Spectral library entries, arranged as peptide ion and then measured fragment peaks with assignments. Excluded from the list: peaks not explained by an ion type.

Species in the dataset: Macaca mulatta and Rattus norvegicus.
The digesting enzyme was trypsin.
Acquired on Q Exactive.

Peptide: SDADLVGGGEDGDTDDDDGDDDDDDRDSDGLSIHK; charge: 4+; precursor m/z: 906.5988
266.159/30 <y2-H2O>
274.103/27 <b3>
284.171/45 <y2>
288.083/15 <int. DGD>
300.155/25 <int. ADL>
301.113/17 <int. GGGE>
302.097/36 <int. DAD>
371.120/25 <b4-H2O>
389.129/100 <b4>
399.224/16 <int. ADLV>
474.219/39 <a5>
484.204/45 <b5-H2O>
484.286/23 <y4>
502.214/87 <b5>
573.289/17 <a6>
583.271/21 <b6-H2O>
601.284/49 <b6>
621.807/22 <y11(2+)>
654.395/62 <y6>
736.837/17 <y13(2+)>
794.348/15 <y14(2+)>
851.862/40 <y15(2+)>
856.451/23 <y8>
937.885/72 <y17(2+)>
995.393/39 <y18(2+)>
1052.918/29 <y19(2+)>
1053.410/51 <y19(2+) iso1>
1110.425/22 <y20(2+)>
1167.935/23 <y21(2+)>
1304.490/21 <y24(2+)>
1361.985/16 <y25(2+)>
How sure: secure, 99%

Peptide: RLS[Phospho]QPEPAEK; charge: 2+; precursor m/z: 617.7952
102.055/7 <Imm-E>
129.102/100 <y1-H2O>
130.086/22 <y1-NH3>
147.113/36 <y1>
169.097/8 <int. PA>
258.145/19 <y2-H2O>
270.192/11 <b2>
276.155/16 <y2>
298.139/14 <int. EPA>
339.213/16 <b3-H3PO4>
347.191/8 <y3>
426.233/6 <y4-H2O>
444.245/47 <y4>
467.272/24 <b4-H3PO4>
565.247/6 <b4>
568.805/99 <prec-H3PO4(2+)>
670.341/7 <y6>
693.366/38 <b6-H3PO4>
791.341/18 <b6>
861.459/14 <b8-H3PO4>
959.429/6 <b8>
990.494/17 <b9-H3PO4>
How sure: secure, 99%

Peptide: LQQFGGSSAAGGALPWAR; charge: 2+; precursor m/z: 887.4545
175.119/30 <y1>
185.128/9 <int. AL>
225.122/13 <b2-NH3>
242.149/69 <b2>
370.208/34 <b3>
529.288/100 <y4>
642.370/13 <y5>
770.430/12 <y7>
821.911/9 <y17-H2O(2+)>
827.456/65 <y8>
898.493/45 <y9>
969.524/26 <y10>
1056.559/46 <y11>
1143.582/14 <y12>
1200.624/38 <y13>
1257.632/95 <y14>
1404.710/53 <y15>
1532.765/33 <y16>
How sure: secure, 99%

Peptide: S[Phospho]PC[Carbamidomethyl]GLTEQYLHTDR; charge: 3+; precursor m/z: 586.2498
136.075/57 <Imm-Y>
143.117/11 <int. GL-CO>
167.081/15 <b2-H3PO4>
171.112/14 <int. GL>
175.118/52 <y1>
264.630/17 <y4(2+)>
290.144/6 <y2>
327.110/34 <b3-H3PO4>
391.191/36 <y3>
528.252/100 <y4>
581.777/16 <y9(2+)>
641.333/62 <y5>
666.829/16 <y11(2+)>
667.332/18 <y11(2+) iso1>
804.401/45 <y6>
855.362/17 <b8-H3PO4>
932.453/25 <y7>
1061.507/15 <y8>
1162.549/18 <y9>
How sure: secure, 99%

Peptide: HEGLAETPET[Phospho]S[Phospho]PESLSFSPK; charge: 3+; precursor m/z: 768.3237
199.106/30 <int. TP>
227.102/68 <int. PE>
244.164/84 <y2>
267.108/54 <b2>
331.196/36 <y3>
437.210/30 <b4>
496.255/25 <y9(2+)>
508.249/37 <b5>
565.299/38 <y5>
637.292/61 <b6>
678.371/29 <y6>
720.327/100 <b7-H2O>
738.336/47 <b7>
765.409/63 <y7>
876.432/66 <y8-H2O>
877.434/69 <y8-NH3>
894.456/19 <y8>
946.426/23 <b9-H2O>
964.436/23 <b9>
991.504/75 <y9>
How sure: probable, 85%
Not ruled out: HEGLAET[Phospho]PETS[Phospho]PESLSFSPK (outside chance, 10%)